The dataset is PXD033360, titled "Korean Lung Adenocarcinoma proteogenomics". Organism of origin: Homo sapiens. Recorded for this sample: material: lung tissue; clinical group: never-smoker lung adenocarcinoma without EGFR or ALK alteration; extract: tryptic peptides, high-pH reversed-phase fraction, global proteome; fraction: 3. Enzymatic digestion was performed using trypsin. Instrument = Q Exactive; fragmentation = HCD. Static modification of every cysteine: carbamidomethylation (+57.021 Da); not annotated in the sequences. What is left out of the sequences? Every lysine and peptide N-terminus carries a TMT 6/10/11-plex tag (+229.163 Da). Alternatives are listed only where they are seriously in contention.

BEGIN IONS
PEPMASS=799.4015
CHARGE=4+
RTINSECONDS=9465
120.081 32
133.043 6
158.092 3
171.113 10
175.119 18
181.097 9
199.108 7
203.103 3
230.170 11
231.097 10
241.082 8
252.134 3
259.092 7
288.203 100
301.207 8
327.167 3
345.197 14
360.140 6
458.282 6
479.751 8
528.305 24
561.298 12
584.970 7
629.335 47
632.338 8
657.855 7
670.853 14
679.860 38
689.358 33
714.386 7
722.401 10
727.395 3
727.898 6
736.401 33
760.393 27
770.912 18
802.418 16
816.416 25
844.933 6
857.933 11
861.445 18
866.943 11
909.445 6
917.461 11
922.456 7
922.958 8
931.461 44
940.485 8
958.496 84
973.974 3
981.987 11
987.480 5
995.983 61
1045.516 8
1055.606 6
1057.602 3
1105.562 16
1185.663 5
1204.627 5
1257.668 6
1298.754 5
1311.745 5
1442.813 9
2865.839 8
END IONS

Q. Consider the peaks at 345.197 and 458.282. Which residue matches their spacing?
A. Gap 113.085: leucine or isoleucine (L/I), residue mass 113.084.

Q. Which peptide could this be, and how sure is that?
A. DLLNRVDSDTLCTEEVFPTAGAGTDLR
Confidence in the match: high, 99%

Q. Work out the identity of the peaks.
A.
y1	175.119
y2	288.203
y5	561.298
y6	632.338
y7	689.358
y8	760.393
y9	861.445
y10	958.496
y10++	479.751
y11	1105.562
y12	1204.627
b1	345.197
b2	458.282
b7	1055.606
b7++	528.305
b9	1257.668
b9++	629.335
b10++	679.860
b11++	736.401
b12++	816.416
b13++	866.943
b14++	931.461
b15++	995.983
b16++	1045.516
y1-NH3	158.092
y10-H2O	940.485
b10-H2O++	670.853
b11-H2O++	727.395
b13-H2O++	857.933
b14-H2O++	922.456
PT-CO internal	171.113
PT-H2O internal	181.097
PT internal	199.108
TE-CO internal	203.103
TE internal	231.097
EE-H2O internal	241.082
EE internal	259.092
PTAG internal	327.167
TEE internal	360.140
immonium F	120.081
immonium C(cam)	133.043
whole tag	230.170
b14-H2O++ 13C	922.958